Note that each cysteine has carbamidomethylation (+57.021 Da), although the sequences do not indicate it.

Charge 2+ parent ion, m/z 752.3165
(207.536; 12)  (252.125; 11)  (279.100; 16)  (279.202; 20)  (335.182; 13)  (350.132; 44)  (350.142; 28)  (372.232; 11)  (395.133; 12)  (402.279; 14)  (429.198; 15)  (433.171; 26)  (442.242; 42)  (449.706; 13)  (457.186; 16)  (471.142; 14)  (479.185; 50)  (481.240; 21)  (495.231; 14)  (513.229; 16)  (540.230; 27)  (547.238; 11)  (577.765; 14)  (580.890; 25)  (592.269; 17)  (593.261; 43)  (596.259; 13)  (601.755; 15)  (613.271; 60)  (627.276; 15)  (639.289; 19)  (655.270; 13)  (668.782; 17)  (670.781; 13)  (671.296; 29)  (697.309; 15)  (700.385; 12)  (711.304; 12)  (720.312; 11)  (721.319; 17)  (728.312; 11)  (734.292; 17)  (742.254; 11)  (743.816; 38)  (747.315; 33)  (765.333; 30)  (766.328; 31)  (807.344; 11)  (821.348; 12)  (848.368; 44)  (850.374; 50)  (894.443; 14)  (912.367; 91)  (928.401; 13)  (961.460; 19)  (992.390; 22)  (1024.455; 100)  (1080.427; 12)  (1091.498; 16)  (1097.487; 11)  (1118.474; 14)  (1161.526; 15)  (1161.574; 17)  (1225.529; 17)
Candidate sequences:
* YDAELM(+15.99)CYAHSK: firm
PTMs: oxidation on M6 | Molecular formula: C64H94N16O22S2 | Precursor mass error: +1.0 ppm | Share of listed intensity explained: 32% | Bond coverage: 7 of 11 | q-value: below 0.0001 | Residues whose order the peaks leave open: C7-Y8, A9-K12
Labelled peaks:
279.100  b2
350.132  b3
429.198  internal-DAEL
442.242  y4
513.229  y8^2
613.271  y10^2
670.781  y11^2
720.312  p-CH4SO^2
747.315  y6-H2O
765.333  y6
848.368  y7-CH4SO
912.367  y7
961.460  y8-CH4SO
1161.526  y10-CH4SO
1225.529  y10

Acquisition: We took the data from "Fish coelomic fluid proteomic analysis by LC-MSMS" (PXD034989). Proteins were subjected to digestion with trypsin. Mass spectrometer used: timsTOF Pro.